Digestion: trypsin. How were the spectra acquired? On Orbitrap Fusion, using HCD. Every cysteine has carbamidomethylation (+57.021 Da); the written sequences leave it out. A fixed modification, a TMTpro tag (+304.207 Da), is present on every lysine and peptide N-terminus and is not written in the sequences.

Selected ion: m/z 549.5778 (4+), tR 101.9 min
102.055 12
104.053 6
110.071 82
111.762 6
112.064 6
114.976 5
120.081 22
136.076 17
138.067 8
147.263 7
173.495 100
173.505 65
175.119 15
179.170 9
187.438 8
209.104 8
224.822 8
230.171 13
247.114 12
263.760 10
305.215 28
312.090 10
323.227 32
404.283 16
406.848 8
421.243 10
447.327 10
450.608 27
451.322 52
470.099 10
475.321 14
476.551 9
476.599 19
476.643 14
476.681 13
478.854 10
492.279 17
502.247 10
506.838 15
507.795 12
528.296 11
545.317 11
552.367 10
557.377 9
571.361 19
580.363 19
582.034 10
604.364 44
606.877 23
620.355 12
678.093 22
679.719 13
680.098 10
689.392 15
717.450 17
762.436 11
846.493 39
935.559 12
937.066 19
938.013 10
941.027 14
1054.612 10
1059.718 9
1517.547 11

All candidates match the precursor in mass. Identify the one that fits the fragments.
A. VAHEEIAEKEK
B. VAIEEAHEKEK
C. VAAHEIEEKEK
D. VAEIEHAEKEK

Choice D (VAEIEHAEKEK). Matched b and y ions stand at 8 for A, 9 for B, 6 for C and 12 for D.

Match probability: 99%
Identified fragments: 451.322 y(1) +K; 580.363 y(2) +E; 506.838 y(3)²⁺ +K; 571.361 y(4)²⁺ +E; 606.877 y(5)²⁺ +A; 450.608 y(6)³⁺ +H; 404.283 b(1) +V; 475.321 b(2) +A; 604.364 b(3) +E; 717.450 b(4) +I; 846.493 b(5) +E; 492.279 b(6)²⁺ +H; 447.327 a(2); 545.317 precursor-NH3⁴⁺; 762.436 int. AEKE; 102.055 immonium E; 110.071 immonium H; 305.215 intact tag